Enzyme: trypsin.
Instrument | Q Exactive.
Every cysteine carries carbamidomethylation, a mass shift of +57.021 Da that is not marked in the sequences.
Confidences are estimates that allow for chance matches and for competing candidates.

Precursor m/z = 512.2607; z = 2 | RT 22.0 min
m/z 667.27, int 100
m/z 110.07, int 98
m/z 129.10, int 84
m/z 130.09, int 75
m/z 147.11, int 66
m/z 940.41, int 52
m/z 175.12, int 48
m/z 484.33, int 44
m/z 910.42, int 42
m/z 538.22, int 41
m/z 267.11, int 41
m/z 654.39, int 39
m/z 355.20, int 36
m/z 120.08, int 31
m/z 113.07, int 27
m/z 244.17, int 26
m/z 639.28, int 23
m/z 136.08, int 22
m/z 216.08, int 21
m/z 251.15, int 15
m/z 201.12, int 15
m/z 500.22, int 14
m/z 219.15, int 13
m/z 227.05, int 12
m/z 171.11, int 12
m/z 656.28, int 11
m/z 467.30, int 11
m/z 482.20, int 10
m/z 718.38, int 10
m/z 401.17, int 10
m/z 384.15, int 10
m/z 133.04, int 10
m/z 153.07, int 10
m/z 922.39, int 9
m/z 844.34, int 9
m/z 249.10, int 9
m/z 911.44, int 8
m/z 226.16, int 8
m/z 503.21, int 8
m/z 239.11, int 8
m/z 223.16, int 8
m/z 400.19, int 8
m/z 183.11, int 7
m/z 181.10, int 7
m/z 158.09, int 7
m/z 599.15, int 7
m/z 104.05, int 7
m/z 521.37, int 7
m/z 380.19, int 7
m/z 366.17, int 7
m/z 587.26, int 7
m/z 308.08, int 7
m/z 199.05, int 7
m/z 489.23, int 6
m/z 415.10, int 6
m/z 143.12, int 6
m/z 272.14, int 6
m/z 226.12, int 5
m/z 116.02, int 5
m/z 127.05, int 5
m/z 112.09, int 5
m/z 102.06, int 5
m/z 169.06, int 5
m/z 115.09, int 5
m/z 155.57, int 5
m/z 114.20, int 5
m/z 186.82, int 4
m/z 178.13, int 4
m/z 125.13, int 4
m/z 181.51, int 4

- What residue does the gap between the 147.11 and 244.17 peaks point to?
  The gap amounts to 97.06; the matching residue is proline (P) at residue mass 97.05.

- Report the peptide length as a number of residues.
  Its length is 9 residues.

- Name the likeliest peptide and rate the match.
  IGDDIHEPK
Estimated confidence: fairly confident

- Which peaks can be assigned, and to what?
  imm(H) 110.07; y1-H2O 129.10; y1-NH3 130.09; y1 147.11; y8 910.42; y3-H2O 355.20; y2 244.17; b2 171.11; b4 401.17; y2-H2O 226.16; int(IHE) 380.19; int(DIH) 366.17; a2 143.12; imm(E) 102.06

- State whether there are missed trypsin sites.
  None were missed.

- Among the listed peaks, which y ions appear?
  y1, y2 and y8.

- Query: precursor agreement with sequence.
  The calculated m/z equals 512.2589; accordingly, the error equals +3.5 ppm.

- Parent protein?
  Aromatic amino acid beta-eliminating lyase/threonine aldolase domain-containing protein (HMPREF9195_01943, A0AA87NLP0, Treponema medium), residues 123 to 131.